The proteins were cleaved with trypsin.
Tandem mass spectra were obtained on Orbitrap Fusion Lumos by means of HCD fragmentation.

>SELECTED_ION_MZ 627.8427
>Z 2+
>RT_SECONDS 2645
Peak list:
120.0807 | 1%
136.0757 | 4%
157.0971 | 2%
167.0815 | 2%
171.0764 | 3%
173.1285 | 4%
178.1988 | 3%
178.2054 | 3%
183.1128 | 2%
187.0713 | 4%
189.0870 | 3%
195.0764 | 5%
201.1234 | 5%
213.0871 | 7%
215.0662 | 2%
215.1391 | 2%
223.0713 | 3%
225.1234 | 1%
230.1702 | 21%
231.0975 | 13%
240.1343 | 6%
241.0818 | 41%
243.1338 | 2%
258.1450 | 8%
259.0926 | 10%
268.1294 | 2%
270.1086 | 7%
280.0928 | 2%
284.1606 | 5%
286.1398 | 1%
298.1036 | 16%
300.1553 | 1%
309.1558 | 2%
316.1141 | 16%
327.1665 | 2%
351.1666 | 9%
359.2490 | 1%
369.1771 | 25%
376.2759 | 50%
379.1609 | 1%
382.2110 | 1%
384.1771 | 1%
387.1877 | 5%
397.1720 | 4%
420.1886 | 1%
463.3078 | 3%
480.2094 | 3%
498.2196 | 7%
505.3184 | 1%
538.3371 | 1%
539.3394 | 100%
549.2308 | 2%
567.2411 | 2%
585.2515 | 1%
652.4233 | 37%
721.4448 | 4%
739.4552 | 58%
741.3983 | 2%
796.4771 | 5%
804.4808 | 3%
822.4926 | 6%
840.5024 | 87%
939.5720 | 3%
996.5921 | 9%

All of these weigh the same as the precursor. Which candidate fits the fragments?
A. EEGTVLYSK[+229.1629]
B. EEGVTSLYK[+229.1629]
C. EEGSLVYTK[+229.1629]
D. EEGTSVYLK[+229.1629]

Best fit: B

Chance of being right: 0.99
Marked peaks: 376.2759 -> y1, 539.3394 -> y2, 652.4233 -> y3, 739.4552 -> y4, 840.5024 -> y5, 939.5720 -> y6, 996.5921 -> y7, 259.0926 -> b2, 316.1141 -> b3, 359.2490 -> y1-NH3, 721.4448 -> y4-H2O, 822.4926 -> y5-H2O, 241.0818 -> b2-H2O, 298.1036 -> b3-H2O, 397.1720 -> b4-H2O, 498.2196 -> b5-H2O, 585.2515 -> b6-H2O, 231.0975 -> a2, 157.0971 -> internal GV, 171.0764 -> internal TS-H2O, 173.1285 -> internal VT-CO, 183.1128 -> internal VT-H2O, 187.0713 -> internal EG, 189.0870 -> internal TS, 201.1234 -> internal VT, 240.1343 -> internal GVT-H2O, 258.1450 -> internal GVT, 268.1294 -> internal EGV-H2O, 286.1398 -> internal EGV, 387.1877 -> internal EGVT, 136.0757 -> immonium Y, 230.1702 -> intact tag